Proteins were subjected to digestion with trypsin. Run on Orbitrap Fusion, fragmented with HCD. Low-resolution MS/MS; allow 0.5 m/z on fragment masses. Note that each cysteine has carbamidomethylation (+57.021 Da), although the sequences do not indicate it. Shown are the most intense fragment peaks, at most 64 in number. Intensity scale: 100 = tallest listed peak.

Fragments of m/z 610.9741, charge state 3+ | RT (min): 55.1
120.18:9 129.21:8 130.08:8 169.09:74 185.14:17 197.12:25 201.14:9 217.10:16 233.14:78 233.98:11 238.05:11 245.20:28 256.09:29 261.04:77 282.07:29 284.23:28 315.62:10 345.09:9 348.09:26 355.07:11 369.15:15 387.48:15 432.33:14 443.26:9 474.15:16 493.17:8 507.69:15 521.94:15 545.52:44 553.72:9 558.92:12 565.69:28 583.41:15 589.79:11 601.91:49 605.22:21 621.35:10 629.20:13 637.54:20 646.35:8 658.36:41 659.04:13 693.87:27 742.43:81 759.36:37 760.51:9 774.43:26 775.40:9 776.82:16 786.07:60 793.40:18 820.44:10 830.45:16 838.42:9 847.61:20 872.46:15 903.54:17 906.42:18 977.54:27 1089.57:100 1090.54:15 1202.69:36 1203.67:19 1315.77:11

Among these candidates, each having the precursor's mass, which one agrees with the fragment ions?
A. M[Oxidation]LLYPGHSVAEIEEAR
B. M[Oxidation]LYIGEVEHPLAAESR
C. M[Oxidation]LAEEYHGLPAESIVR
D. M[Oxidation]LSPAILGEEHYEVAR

(D)

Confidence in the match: 0.99
Ion assignments: a1 (120.18), a2 (233.14), b2 (261.04), y3 or y8+++ (345.09), b3 (348.09), y4 (474.15), y9++ (545.52), y10++ (601.91), prec-H2O+++ (605.22), b6 (629.20), y5 (637.54), y11++ (658.36), y12++ (693.87), b7 or y13++ (742.43), y6 (774.43), y6 isotope (775.40), y14++ (786.07), b14++ (793.40), y7 (903.54), y9 (1089.57), y9 isotope (1090.54), y10 (1202.69), y10 isotope (1203.67), y11 (1315.77)